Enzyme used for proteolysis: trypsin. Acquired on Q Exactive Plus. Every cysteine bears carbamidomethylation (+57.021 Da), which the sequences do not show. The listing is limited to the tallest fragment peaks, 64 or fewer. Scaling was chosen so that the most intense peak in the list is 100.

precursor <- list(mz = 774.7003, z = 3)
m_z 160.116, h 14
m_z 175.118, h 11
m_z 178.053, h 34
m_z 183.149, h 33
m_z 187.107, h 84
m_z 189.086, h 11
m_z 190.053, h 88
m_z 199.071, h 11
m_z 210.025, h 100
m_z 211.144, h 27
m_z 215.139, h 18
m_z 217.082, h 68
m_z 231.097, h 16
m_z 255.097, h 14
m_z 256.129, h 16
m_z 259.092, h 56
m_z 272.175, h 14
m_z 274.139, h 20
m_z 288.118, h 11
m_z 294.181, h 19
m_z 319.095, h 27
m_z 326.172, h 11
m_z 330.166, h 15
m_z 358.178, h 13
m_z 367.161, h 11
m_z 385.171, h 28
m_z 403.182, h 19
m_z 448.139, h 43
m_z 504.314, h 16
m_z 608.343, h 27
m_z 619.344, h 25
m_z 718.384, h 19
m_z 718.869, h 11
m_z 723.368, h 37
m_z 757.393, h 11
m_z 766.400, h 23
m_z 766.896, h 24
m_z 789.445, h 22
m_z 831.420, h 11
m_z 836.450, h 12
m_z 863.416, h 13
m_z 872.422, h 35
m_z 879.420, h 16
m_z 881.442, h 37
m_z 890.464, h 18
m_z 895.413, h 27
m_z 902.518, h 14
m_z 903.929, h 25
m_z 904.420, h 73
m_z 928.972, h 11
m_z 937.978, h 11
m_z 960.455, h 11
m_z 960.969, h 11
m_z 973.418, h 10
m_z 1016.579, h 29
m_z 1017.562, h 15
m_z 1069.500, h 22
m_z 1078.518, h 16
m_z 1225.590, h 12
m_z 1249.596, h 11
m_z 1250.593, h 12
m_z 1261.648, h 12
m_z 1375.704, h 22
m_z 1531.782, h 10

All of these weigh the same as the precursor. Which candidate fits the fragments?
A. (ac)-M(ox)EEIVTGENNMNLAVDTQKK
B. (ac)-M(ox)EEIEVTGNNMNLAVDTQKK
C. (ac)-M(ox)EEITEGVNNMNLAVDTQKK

(ac)-M(ox)EEITEGVNNMNLAVDTQKK, candidate C. b and y ions matched in the spectrum: 12 for A, 12 for B and 14 for C.

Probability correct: 0.99
Interpreted peaks: 190.053 is b1; 448.139 is b3; 881.442 is y16²⁺; 872.422 is y16-H2O²⁺; 1016.579 is y9; 319.095 is b2; 619.344 is y5; 766.896 is y14²⁺ isotope; 766.400 is y14²⁺; 789.445 is y7; 1375.704 is y12; 504.314 is y4; 255.097 is b2-CH4SO; 902.518 is y8; 1261.648 is y11; 928.972 is y17-H2O²⁺; 937.978 is y17²⁺; 757.393 is y14-H2O²⁺; 288.118 is int. TEG; 1531.782 is y14